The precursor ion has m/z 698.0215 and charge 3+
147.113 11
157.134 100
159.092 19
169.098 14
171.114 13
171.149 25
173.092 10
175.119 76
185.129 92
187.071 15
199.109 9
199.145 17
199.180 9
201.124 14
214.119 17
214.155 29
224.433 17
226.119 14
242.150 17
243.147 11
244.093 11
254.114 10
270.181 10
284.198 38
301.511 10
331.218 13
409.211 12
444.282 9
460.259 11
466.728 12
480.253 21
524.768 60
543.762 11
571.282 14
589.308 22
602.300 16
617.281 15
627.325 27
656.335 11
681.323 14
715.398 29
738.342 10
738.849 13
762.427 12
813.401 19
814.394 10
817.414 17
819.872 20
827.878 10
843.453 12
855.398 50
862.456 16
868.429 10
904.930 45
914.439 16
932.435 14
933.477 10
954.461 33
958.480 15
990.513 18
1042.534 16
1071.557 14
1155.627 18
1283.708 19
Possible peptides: {"AIVVAYNKWDDLDEERR": "near certain, 99%"}
Molecular formula: C92H142N26O30 | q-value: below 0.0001
Fragment matches: 175.12 y1, 331.22 y2, 460.26 y3, 589.31 y4, 817.41 y6, 409.21 y6(2+), 932.44 y7, 466.73 y7(2+), 617.28 y9(2+), 681.32 y10(2+), 738.34 y11(2+), 819.87 y12(2+), 855.40 y13(2+), 904.93 y14(2+), 954.46 y15(2+), 185.13 b2, 284.20 b3, 914.44 y7-H2O, 157.13 a2, 171.11 VA internal, 171.15 VV-CO internal, 199.15 VV internal, 243.15 NK internal, 270.18 VVA internal, 159.09 imm. W, 738.85 y11(2+) iso1

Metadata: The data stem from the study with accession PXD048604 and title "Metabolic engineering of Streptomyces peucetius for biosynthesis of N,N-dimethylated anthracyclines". The sample derives from Streptomyces peucetius subsp. caesius. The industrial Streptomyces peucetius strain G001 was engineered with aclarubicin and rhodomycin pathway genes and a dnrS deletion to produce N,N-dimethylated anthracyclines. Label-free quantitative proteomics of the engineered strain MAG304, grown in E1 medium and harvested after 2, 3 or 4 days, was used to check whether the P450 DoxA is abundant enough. Enzyme used for proteolysis: trypsin. Acquisition details: instrument Q Exactive HF, fragmentation HCD.